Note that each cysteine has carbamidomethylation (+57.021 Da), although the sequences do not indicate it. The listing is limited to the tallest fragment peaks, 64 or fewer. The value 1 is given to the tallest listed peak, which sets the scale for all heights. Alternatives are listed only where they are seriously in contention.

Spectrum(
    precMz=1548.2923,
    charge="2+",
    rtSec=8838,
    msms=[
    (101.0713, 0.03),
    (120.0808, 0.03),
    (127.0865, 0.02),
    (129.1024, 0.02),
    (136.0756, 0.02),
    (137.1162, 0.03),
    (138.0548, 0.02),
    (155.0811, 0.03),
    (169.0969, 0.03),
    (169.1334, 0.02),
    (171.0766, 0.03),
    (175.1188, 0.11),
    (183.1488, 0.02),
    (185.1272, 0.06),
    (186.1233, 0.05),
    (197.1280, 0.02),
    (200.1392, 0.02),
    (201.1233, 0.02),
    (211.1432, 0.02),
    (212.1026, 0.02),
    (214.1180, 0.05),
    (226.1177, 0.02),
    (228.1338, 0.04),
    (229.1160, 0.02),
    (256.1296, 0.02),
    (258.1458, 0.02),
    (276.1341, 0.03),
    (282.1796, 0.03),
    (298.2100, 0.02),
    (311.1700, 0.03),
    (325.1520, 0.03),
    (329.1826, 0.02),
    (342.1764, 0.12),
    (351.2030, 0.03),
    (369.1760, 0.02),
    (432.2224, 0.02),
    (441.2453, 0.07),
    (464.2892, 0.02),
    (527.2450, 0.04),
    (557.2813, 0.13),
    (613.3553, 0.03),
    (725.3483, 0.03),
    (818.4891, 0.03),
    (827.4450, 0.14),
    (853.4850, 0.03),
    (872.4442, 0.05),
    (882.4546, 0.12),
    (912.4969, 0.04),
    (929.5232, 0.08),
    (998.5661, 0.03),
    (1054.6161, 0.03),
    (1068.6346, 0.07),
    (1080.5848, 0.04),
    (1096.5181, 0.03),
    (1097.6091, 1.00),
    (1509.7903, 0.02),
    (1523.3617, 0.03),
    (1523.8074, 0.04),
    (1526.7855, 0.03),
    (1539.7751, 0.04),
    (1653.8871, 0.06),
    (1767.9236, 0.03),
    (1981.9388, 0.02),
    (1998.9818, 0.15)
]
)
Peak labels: 101.0713: imm. Q | 127.0865: int PG-CO | 136.0756: imm. Y | 155.0811: int PG | 169.0969: int PA | 169.1334: int PV-CO | 175.1188: y1 | 186.1233: a2 | 197.1280: int PV | 200.1392: int VQ-CO | 201.1233: int SL | 212.1026: int NP | 214.1180: b2 | 226.1177: int APG | 228.1338: int VQ | 229.1160: int LD | 325.1520: b3-NH3 | 342.1764: b3 | 351.2030: int PGPV | 441.2453: b4 | 464.2892: int PGPVL | 527.2450: int PNSLD | 557.2813: int DVRW | 827.4450: y14(2+) | 912.4969: y8-NH3 | 929.5232: y8 | 1080.5848: y10-NH3 | 1097.6091: y10 | 1539.7751: parent-NH3(2+) | 1653.8871: y14 | 1981.9388: b17-NH3 | 1998.9818: b17
Possible peptides:
- NVQVYNPTPNSLDVRWDPAPGPVLQYR (confidence 90%)
Mods: none | Precursor error: +2.4 ppm | Bonds covered: 7 of 26 | Neutral mass: 3094.570 Da | Order taken from the database: N1-V2, Y5-D13, V14-D17, P18-A19, P20-Y26

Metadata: Species: Homo sapiens. Sample conditions: material: breast tumour tissue (FFPE) spiked with super-SILAC mix. The peptides come from proteins digested with trypsin. Fragmentation technique: HCD.